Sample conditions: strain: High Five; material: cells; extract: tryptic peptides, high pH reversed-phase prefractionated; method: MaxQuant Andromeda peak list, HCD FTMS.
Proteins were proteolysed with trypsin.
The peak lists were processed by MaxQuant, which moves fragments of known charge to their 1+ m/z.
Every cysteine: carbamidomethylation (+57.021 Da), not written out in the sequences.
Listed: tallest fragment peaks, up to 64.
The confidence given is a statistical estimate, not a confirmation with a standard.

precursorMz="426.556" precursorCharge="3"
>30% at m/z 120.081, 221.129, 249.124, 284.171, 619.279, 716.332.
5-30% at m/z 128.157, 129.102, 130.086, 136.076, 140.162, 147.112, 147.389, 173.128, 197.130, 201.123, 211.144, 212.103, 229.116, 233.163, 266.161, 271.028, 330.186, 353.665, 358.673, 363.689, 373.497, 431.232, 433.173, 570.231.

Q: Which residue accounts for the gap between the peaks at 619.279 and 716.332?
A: gap=97.053; residue=proline (P); residue mass=97.053

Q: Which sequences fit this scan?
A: TFLSIPGYDHK 99%

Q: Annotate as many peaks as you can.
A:
y1: 147.112
y2: 284.171
y5: 619.279
y6: 716.332
y6^2+: 358.673
b2: 249.124
y1-H2O: 129.102
y1-NH3: 130.086
y2-H2O: 266.161
b4-H2O: 431.232
a2: 221.129
LS-CO internal: 173.128
LS internal: 201.123
IP internal: 211.144
PGYD internal: 433.173
PGYDH internal: 570.231
Imm-F: 120.081
Imm-Y: 136.076

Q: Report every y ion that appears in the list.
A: y1, y2, y5 and y6.

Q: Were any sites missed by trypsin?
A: No site was missed.

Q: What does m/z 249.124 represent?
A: m/z 249.124 corresponds to b2, i.e. the first 2 residues (TF), charge 1+.

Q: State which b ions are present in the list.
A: b2.